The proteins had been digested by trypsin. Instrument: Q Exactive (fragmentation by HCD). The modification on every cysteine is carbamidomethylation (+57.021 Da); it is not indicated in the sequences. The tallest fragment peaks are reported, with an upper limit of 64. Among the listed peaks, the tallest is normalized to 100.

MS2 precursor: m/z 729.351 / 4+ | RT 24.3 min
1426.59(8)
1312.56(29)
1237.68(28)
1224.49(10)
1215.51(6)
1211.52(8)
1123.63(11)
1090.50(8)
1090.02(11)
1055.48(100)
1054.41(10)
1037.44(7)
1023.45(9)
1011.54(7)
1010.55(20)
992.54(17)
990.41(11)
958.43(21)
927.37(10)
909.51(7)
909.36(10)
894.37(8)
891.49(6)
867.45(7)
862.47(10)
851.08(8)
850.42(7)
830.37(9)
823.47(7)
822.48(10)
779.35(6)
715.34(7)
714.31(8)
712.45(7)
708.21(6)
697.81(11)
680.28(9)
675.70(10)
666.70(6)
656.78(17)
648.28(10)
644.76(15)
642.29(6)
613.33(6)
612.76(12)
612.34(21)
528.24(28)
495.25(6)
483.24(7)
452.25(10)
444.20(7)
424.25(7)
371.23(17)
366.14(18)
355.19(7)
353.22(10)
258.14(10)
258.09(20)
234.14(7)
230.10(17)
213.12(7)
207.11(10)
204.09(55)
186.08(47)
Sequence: KLEPSGPISTINPCPPCKECHK with O-linked sugar of composition HexNAc1Hex1 (+365.132 Da); the site is not settled (prob. 90%)
Neutral mass: 2913.375 Da
Explained peaks:
1055.48	y8
204.09	HexNAc
186.08	HexNAc-H2O
1312.56	y10
528.24	y8(2+)
1237.68	b12
958.43	y7
612.34	b6
1010.55	b10
258.09	int. PC
366.14	HexHexNAc
371.23	b3
230.10	int. PC-CO
656.78	y10(2+)
992.54	b10-H2O
1123.63	b11
1090.02	y19(2+)
648.28	y10-NH3(2+)
822.48	b8
353.22	b3-H2O
258.14	int. KE
452.25	int. PSGPI
1426.59	y11
483.24	int. PPCK
909.51	b9
355.19	b7(2+)
850.42	Y0(3+)
444.20	y3
1215.51	y9
891.49	b9-H2O